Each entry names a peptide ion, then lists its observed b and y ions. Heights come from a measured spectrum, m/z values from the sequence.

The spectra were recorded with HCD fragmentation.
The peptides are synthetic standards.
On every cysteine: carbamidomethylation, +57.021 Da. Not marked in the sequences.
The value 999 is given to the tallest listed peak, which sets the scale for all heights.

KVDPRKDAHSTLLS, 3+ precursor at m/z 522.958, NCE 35
1) 106.050[200] "y1"
2) 110.071[70] "immonium H"
3) 219.134[220] "y2"
4) 228.171[30] "b2"
5) 343.198[999] "b3"
6) 486.261[40] "y9++"
7) 524.288[70] "b9++"
8) 567.804[30] "b10++"
9) 612.838[160] "y11++"
10) 618.328[180] "b11++"
11) 657.357[40] "y6"
12) 674.870[300] "b12++"
13) 731.412[40] "b13++"

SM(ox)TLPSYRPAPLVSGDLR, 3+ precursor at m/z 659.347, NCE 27
1) 175.119[10] "y1"
2) 235.075[110] "b2"
3) 288.203[40] "y2"
4) 336.122[110] "b3"
5) 428.748[10] "y8++"
6) 449.206[30] "b4"
7) 547.283[30] "y5"
8) 646.352[20] "y6"
9) 672.375[10] "y12++"
10) 715.891[20] "y13++"
11) 764.418[999] "y14++"
12) 820.960[110] "y15++"
13) 856.489[20] "y8"
14) 871.483[290] "y16++"

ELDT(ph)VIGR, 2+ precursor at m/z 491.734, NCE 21
1) 175.119[60] "y1"
2) 232.140[749] "y2"
3) 243.134[130] "b2"
4) 345.224[999] "y3"
5) 358.161[30] "b3"
6) 370.671[120] "y6++"
7) 427.213[70] "y7++"
8) 444.293[190] "y4"
9) 539.175[20] "b4"
10) 625.307[90] "y5"
11) 638.243[40] "b5"
12) 740.334[400] "y6"

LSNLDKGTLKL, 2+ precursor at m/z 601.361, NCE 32
1) 132.102[430] "y1"
2) 201.123[340] "b2"
3) 260.197[609] "y2"
4) 315.166[370] "b3"
5) 373.281[80] "y3"
6) 428.250[100] "b4"
7) 501.303[350] "y9++"
8) 531.350[130] "y5"
9) 535.814[180] "b10++"
10) 543.277[120] "b5"
11) 544.819[999] "y10++"
12) 659.445[240] "y6"
13) 671.372[50] "b6"
14) 728.394[80] "b7"
15) 774.472[420] "y7"
16) 829.441[380] "b8"
17) 887.556[260] "y8"
18) 942.525[450] "b9"
19) 1001.599[370] "y9"
20) 1088.631[320] "y10"

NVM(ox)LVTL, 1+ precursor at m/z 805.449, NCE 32
1) 214.119[140] "b2"
2) 361.154[999] "b3"
3) 474.238[450] "b4"
4) 573.307[120] "b5"
5) 592.337[10] "y5"
6) 674.354[20] "b6"

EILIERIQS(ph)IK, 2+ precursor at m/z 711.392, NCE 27
1) 147.113[999] "y1"
2) 243.134[400] "b2"
3) 260.197[390] "y2"
4) 356.218[320] "b3"
5) 427.195[220] "y3"
6) 533.786[120] "y8++"
7) 590.328[370] "y9++"
8) 754.446[130] "b6"
9) 824.439[140] "y6"
10) 867.530[220] "b7"
11) 953.482[130] "y7"
12) 995.588[340] "b8"
13) 1066.566[150] "y8"
14) 1179.650[130] "y9"

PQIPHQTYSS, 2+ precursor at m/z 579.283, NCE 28
1) 193.082[250] "y2"
2) 226.119[999] "b2"
3) 339.203[360] "b3"
4) 351.190[250] "b6++"
5) 401.714[480] "b7++"
6) 483.246[160] "b8++"
7) 526.762[290] "b9++"
8) 573.314[250] "b5"
9) 701.373[150] "b6"
10) 722.310[110] "y6"
11) 819.363[549] "y7"
12) 932.447[370] "y8"